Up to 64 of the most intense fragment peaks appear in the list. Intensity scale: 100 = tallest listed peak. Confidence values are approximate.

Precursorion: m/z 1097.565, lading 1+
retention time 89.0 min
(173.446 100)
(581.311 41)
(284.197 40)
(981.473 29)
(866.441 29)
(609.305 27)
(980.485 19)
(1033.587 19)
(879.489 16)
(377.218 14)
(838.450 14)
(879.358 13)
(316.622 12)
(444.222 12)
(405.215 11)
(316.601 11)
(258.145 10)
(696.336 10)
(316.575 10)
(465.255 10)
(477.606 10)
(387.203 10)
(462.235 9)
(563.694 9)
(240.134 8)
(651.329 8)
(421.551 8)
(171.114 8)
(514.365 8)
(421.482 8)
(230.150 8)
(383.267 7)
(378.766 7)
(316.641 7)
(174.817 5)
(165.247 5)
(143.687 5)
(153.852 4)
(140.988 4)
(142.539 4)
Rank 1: KEFGFSGLNV, very high, 99%
Modified residues: none | Calculated monoisotopic mass: 1096.5553 Da | Explained intensity: 33% | Bonds covered: 7 of 9 | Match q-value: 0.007 | Organism: Homo sapiens | Neutral mass: 1096.558 Da
Fragment assignments:
(173.446 100) <?>
(581.311 41) <a5>
(284.197 40) <?>
(981.473 29) <?>
(866.441 29) <b8>
(609.305 27) <b5>
(980.485 19) <b9>
(1033.587 19) <?>
(879.489 16) <?>
(377.218 14) <a3>
(838.450 14) <a8>
(879.358 13) <?>
(316.622 12) <?>
(444.222 12) <?>
(405.215 11) <b3>
(316.601 11) <?>
(258.145 10) <b2>
(696.336 10) <b6>
(316.575 10) <?>
(465.255 10) <?>
(477.606 10) <?>
(387.203 10) <?>
(462.235 9) <b4>
(563.694 9) <?>
(240.134 8) <?>
(651.329 8) <?>
(421.551 8) <?>
(171.114 8) <?>
(514.365 8) <?>
(421.482 8) <?>
(230.150 8) <a2>
(383.267 7) <?>
(378.766 7) <?>
(316.641 7) <?>
(174.817 5) <?>
(165.247 5) <?>
(143.687 5) <?>
(153.852 4) <?>
(140.988 4) <?>
(142.539 4) <?>

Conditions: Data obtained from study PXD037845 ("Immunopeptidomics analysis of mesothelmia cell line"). Organism of origin: Homo sapiens. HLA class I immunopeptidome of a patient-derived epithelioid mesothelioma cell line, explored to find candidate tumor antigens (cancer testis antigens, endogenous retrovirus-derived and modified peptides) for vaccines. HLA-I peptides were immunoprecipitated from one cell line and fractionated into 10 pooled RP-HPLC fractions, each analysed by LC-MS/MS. The workflow contained no protease digestion step. Spectra from Orbitrap Fusion.